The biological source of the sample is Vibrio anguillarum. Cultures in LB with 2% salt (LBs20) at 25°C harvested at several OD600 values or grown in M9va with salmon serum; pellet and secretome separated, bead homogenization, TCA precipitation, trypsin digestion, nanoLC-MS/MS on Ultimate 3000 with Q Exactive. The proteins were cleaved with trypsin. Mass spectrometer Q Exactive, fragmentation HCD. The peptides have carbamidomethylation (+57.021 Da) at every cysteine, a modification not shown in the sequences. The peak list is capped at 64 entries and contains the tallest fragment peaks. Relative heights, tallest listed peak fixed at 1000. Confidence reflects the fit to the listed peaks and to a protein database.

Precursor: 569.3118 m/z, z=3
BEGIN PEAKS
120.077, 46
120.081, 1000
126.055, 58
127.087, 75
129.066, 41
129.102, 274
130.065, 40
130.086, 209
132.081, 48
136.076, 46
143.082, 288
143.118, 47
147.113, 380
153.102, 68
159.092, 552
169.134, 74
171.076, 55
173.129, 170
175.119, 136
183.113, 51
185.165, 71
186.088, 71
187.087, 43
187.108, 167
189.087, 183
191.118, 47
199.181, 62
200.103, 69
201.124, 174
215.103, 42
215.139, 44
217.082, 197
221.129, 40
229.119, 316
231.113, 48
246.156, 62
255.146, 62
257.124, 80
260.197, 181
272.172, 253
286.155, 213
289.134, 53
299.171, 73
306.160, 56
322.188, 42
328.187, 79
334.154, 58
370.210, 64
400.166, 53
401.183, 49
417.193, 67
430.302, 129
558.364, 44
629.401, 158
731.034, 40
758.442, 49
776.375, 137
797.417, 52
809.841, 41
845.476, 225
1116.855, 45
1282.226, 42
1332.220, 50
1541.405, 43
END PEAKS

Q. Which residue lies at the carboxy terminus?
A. K (lysine).

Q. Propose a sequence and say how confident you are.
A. IDVWFTVSEAQGLIK
Probability: 99%

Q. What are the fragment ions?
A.
immonium F	120.08
immonium W	159.09
y1	147.11
b2	229.12
y1-18	129.10
y8	845.48
int. VW	286.16
y1-17	130.09
int. SE	217.08
int. SE-28	189.09
y2	260.20
a2	201.12
int. VS	187.11
y6	629.40
y4	430.30
int. AQG	257.12
b3	328.19
int. QGL	299.17
int. QG	186.09
int. AQ	200.10
int. AQGL	370.21
int. WF	334.15
int. WF-28	306.16
int. DVW	401.18
y7	758.44
y5	558.36
int. DV	215.10

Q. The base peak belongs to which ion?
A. Ion: immonium F. m/z: 120.081. Corresponds to the immonium ion of phenylalanine.

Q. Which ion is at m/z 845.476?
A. For m/z 845.476, the assignment is y8: the last 8 residues (SEAQGLIK), charge 1+.

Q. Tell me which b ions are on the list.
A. b2 and b3.

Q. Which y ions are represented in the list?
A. y1, y2, y4, y5, y6, y7 and y8.